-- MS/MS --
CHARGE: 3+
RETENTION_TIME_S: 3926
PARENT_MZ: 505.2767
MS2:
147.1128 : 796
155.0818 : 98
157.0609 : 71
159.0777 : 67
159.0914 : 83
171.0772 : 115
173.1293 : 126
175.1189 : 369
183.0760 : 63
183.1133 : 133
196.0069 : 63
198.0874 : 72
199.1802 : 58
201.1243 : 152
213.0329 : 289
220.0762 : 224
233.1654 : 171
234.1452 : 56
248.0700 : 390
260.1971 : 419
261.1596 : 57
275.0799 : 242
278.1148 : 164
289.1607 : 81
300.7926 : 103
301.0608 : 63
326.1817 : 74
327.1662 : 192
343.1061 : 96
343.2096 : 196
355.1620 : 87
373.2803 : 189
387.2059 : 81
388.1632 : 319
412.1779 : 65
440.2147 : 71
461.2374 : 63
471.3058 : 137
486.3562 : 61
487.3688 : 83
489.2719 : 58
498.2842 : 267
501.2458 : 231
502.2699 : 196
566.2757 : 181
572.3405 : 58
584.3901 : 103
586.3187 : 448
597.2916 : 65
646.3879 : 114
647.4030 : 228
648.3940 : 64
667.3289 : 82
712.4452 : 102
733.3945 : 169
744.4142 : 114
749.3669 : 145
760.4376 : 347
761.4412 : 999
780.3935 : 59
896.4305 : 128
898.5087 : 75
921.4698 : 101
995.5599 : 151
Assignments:
175.12 → y(1)
343.21 → y(3)
471.31 → y(4)
584.39 → y(5)
712.45 → y(6)
898.51 → y(8)
995.56 → y(9)
498.28 → y(9)++
586.32 → b(11)++
326.18 → y(3)-NH3
489.27 → y(9)-H2O++
198.09 → b(2)-H2O
355.16 → b(4)-NH3
501.25 → b(5)-H2O
Putative IDs:
1. QSGVFPGEQIKPAR: 0.99
Modified residues: none | Precursor mass error: +2.2 ppm | Intensity explained: 22% | Backbone bonds with an ion: 7 of 13 | Taxon: Rattus norvegicus | Precursor neutral mass: 1512.808 Da | Residues the ladder does not order: Q1-F5, G7-E8, P12-A13

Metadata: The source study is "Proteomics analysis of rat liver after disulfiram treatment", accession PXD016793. The material is from Rattus norvegicus. Experimental condition: strain: Sprague-Dawley; material: liver; treatment: none (standard diet alone); dose: 0 mg/kg body weight; medium: standard diet; time: 12 weeks. The digest was prepared with trypsin. Fragmentation was carried out by HCD, with Q Exactive as the instrument.